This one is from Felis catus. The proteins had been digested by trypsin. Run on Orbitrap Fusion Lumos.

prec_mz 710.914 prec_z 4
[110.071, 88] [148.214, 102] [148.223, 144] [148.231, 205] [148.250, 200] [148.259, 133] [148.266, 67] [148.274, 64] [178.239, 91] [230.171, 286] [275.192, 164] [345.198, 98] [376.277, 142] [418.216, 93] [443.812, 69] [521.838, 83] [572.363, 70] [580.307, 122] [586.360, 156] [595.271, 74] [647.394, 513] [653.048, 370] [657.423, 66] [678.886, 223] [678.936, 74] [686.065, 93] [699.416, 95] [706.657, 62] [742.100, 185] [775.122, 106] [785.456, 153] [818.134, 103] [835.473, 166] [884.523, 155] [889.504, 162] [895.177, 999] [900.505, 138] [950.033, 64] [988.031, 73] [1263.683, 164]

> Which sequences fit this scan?
[TMT6plex]-DIK[TMT6plex]VQEPESK[TMT6plex]DVPAVEITR - 99%

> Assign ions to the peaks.
230.171 is cleaved tag | 345.198 is b1+ | 521.838 is b5++ | 572.363 is K[TMT6plex]DV internal | 586.360 is b6++ | 653.048 is b11+++ | 686.065 is b12+++ | 706.657 is precursor-NH3++++ | 742.100 is b14+++ | 775.122 is b15+++ | 785.456 is y7+ | 818.134 is b16+++ | 835.473 is y13++ | 884.523 is y8+

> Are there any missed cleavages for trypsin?
n = 2; after K3 and K10.